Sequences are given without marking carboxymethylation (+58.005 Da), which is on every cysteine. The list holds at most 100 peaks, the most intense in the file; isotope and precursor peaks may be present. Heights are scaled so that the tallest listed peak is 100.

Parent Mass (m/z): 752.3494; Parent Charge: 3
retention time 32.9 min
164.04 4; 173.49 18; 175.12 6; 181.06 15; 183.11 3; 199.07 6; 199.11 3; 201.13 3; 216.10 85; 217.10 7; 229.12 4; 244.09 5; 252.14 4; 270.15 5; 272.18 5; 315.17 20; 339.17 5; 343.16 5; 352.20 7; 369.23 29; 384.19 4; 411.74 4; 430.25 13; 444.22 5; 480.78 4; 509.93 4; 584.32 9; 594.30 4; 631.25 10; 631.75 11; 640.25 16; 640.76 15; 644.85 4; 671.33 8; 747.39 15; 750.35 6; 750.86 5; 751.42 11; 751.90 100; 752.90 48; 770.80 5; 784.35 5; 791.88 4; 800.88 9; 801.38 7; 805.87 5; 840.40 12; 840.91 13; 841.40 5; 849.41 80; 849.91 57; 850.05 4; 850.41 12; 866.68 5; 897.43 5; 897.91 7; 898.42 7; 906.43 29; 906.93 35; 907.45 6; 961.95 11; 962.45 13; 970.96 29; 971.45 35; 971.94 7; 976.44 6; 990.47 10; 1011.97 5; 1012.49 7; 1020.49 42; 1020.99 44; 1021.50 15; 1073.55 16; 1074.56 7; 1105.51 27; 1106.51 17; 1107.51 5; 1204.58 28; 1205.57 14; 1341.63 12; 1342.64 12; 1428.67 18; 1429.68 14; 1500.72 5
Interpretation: SQVENPTASHVDNEYSQPPR
ID confidence: 0.99
Molecular formula: C94H143N29O36
Calculated mass: 2254.0251 Da
Intensity explained: 69%
Bond coverage: 16 of 19
Protein: T-cell surface glycoprotein CD5 (Cd5, P13379)
Measured neutral mass: 2254.026 Da
Annotation: y1 at 175.12, b2-NH3 at 199.07, int. PT at 199.11, int. VE-CO at 201.13, b2 at 216.10, b2 isotope at 217.10, int. VE at 229.12, int. EN at 244.09, int. PTA-H2O at 252.14, int. PTA at 270.15, y2 at 272.18, b3 at 315.17, y3-NH3 at 352.20, y3 at 369.23, int. NPTA at 384.19, b4 at 444.22, y5 at 584.32, y11 2+ at 671.33, y6 at 747.39, y13 2+ at 750.35, y14-H2O 2+ at 791.88, y14 2+ at 800.88, y14 2+ isotope at 801.38, y15-H2O 2+ at 840.40, y15-H2O 2+ isotope at 840.91, y15 2+ at 849.41, y15 2+ isotope at 849.91, y15 2+ 2nd isotope at 850.41, y16-H2O 2+ at 897.43, y16-NH3 2+ at 897.91, y16-NH3 2+ isotope at 898.42, y16 2+ at 906.43, y16 2+ isotope at 906.93, y17-H2O 2+ at 961.95, y17-H2O 2+ isotope at 962.45, y17 2+ at 970.96, y17 2+ isotope at 971.45, y8 at 990.47, y18-NH3 2+ at 1011.97, y18 2+ at 1020.49, y18 2+ isotope at 1020.99, y18 2+ 2nd isotope at 1021.50, y9 at 1105.51, y9 isotope at 1106.51, y9 2nd isotope at 1107.51, y10 at 1204.58, y10 isotope at 1205.57, y11 at 1341.63, y11 isotope at 1342.64, y12 at 1428.67, y12 isotope at 1429.68

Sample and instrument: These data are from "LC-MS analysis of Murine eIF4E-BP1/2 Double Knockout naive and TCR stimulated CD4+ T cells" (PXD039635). The sample material stems from Mus musculus. Conditions of this sample: material: CD4+ T cells. The digestion used trypsin. Data acquired on Orbitrap Fusion.